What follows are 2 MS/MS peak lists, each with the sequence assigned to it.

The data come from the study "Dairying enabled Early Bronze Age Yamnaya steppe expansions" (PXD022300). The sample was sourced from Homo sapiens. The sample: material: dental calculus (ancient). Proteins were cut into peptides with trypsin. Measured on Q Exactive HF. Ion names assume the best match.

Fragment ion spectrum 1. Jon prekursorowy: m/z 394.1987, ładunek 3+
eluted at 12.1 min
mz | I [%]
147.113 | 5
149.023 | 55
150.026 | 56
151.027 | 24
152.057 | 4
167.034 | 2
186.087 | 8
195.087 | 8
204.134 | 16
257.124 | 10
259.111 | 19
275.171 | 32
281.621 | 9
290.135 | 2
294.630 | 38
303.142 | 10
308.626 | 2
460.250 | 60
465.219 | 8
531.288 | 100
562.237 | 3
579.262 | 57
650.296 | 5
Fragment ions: y6 at 531.288; y5 at 460.250; b6 at 579.262; y3 at 275.171; y2 at 204.134; int(NAA) at 257.124; b6-17^2 at 281.621; b5 at 465.219; b2 at 195.087; int(NA) at 186.087; b7 at 650.296; y1 at 147.113; b6-17 at 562.237; b6^2 at 290.135
First choice: GHGVNNAAGQAGK [0.99]
Mods: none | Molecular formula: C47H77N19O17 | Precursor mass error: -0.2 ppm | Backbone bonds with an ion: 8 of 12 | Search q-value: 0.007 | Measured neutral mass: 1179.574 Da

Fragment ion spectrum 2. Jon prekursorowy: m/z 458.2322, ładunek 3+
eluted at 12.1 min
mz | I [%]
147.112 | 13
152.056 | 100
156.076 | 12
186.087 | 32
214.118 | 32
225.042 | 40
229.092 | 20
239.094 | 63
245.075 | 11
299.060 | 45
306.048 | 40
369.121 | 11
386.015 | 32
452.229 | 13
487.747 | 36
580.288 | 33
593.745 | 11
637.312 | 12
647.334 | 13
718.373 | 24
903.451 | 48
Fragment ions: y9 at 903.451; y10^2 at 487.747; y12^2 at 580.288; b2 at 214.118; y7 at 718.373; y6 at 647.334; y9^2 at 452.229; y1 at 147.112; y13^2 at 637.312
First choice: VNNAAGQAGKEADK [0.99]
Mods: none | Molecular formula: C55H93N19O22 | Precursor mass error: +0.4 ppm | Backbone bonds with an ion: 7 of 13 | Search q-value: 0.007 | Measured neutral mass: 1371.675 Da